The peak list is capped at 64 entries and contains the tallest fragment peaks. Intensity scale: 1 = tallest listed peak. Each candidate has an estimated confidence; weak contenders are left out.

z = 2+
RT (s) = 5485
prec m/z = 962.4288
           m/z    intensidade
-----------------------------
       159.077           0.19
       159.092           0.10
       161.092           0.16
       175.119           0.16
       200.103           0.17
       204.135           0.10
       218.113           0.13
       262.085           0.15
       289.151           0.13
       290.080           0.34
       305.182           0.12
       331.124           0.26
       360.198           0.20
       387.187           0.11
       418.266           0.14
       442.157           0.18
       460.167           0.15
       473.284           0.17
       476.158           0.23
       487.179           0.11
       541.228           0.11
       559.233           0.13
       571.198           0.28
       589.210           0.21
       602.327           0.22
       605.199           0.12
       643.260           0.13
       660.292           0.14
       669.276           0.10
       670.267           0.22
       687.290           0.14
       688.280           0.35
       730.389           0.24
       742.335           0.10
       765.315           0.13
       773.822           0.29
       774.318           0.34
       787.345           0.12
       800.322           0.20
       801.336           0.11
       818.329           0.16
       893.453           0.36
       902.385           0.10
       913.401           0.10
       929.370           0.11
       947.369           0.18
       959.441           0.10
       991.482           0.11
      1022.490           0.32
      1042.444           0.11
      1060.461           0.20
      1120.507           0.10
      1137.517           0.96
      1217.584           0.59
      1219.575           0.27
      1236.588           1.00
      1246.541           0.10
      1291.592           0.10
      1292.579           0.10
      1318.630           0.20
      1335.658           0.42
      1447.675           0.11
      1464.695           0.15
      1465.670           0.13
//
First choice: TGGDEEVVDEYQELNAR
ID confidence: 90%
Mass error: -3.3 ppm | Explained intensity: 50% | Bonds covered: 13 of 16 | Neutral mass: 1922.843 Da | Residues whose order the peaks leave open: T1-G2, G3-D4, N15-A16
Labelled peaks:
1236.588 y10
1137.517 y9
1335.658 y11
893.453 y7
688.280 b7
1022.490 y8
571.198 b6-H2O
331.124 b4
730.389 y6
670.267 b7-H2O
602.327 y5
589.210 b6
360.198 y3
1318.630 y11-NH3
159.077 b2
442.157 b5-H2O
473.284 y4
175.119 y1
1464.695 y12
460.167 b5
787.345 b8
1447.675 y12-NH3

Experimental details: The biological material was derived from Homo sapiens. Sample conditions: material: peripheral blood mononuclear cell nuclear extract; treatment: none (nuclear proteome); extract: nuclear extract, FASP digest; method: label-free, SAX fractionation; fraction: SAX pH 3. Fragmentation method: HCD.